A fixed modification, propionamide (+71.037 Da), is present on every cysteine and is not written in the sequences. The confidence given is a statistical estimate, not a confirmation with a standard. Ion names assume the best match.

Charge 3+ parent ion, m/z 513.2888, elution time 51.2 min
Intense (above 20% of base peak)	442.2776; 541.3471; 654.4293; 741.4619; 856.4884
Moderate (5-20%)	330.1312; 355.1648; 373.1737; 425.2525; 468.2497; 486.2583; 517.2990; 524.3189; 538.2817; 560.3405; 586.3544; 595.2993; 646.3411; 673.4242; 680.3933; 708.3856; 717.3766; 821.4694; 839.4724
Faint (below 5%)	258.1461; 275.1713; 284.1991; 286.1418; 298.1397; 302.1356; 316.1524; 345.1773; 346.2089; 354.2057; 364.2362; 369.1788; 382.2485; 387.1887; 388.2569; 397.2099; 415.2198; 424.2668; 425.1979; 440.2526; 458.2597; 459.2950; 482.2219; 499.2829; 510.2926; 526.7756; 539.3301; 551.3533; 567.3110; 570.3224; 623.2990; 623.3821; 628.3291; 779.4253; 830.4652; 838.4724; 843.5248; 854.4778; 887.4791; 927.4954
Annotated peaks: [(275.1713, "y2 +QK"), (388.2569, "y3 +I"), (517.2990, "y4 +E"), (646.3411, "y5 +E"), (717.3766, "y6 +A"), (830.4652, "y7 +L"), (887.4791, "y8 +G"), (364.2362, "b3 +ILH"), (538.2817, "b4 +C"), (708.3856, "b6 +LG"), (821.4694, "b7 +L"), (258.1461, "y2-NH3"), (499.2829, "y4-H2O"), (628.3291, "y5-H2O"), (680.3933, "a6")]
Leading candidate: ILHCLGLAEEIQK [0.99]
Chemical formula: C68H116N18O20S | Monoisotopic mass: 1536.8334 Da | Mass error: +7.3 ppm | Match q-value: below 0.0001 | Taxon: Homo sapiens | Order not shown by the fragments: I1-H3, Q12-K13

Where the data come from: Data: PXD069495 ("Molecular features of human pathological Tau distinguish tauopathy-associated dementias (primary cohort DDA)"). The sample was sourced from Homo sapiens. Sample details: material: cerebral cortex; clinical group: chronic traumatic encephalopathy; extract: sarkosyl-insoluble fraction. Protein cleavage by trypsin. Which instrument? timsTOF Pro.